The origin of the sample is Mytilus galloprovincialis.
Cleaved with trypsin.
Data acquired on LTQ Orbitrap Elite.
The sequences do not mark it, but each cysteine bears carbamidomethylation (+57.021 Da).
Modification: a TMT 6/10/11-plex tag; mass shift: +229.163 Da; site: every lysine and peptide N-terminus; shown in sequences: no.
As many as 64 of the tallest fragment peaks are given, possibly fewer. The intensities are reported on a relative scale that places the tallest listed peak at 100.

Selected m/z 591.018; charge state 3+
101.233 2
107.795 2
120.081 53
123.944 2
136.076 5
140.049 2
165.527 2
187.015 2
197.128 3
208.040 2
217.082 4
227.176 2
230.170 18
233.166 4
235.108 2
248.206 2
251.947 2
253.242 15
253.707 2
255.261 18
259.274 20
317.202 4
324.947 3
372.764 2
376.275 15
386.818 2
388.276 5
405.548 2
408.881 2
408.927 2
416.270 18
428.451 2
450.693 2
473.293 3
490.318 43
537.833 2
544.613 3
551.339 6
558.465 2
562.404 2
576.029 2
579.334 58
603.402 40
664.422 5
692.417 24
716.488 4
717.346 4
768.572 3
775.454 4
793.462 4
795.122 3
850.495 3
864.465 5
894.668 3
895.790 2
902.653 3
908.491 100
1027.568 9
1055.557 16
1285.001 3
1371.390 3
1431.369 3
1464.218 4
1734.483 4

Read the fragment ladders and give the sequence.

The precursor, m/z 591.018 with charge state 3+, has neutral mass 1770.032 Da.

The y ions, taken from the C-terminus, build up from water plus a proton (19.018):
y1 376.275: +357.257 = K(+229.16)
y2 490.318: +114.043 = N
y3 603.402: +113.084 = L/I
y4 716.488: +113.086 = L/I
Gap from the last y ion to MH+: 1054.55 = an unread stretch

b series from the N-terminal end, starting value H+ (1.007):
b1 317.202: +316.195 = S with the terminal +229.16
b2 416.270: +99.068 = V
b3 579.334: +163.064 = Y
b4 692.417: +113.083 = L/I
b5 793.462: +101.045 = T
b6 908.491: +115.029 = D
b7 1055.557: +147.066 = F

Calculated mass 1770.033 Da; matched peptide SVYITDFLLNK. Note that the steps do not separate L from I.

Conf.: 99%
Interpreted peaks: [(120.081, "imm(F)"), (136.076, "imm(Y)"), (217.082, "internal TD"), (227.176, "internal LL"), (230.170, "cleaved tag"), (317.202, "b1"), (376.275, "y1"), (388.276, "a2"), (416.270, "b2"), (473.293, "y2-NH3"), (490.318, "y2"), (551.339, "a3"), (579.334, "b3"), (603.402, "y3"), (664.422, "a4"), (692.417, "b4"), (716.488, "y4"), (775.454, "b5-H2O"), (793.462, "b5"), (908.491, "b6"), (1027.568, "a7"), (1055.557, "b7")]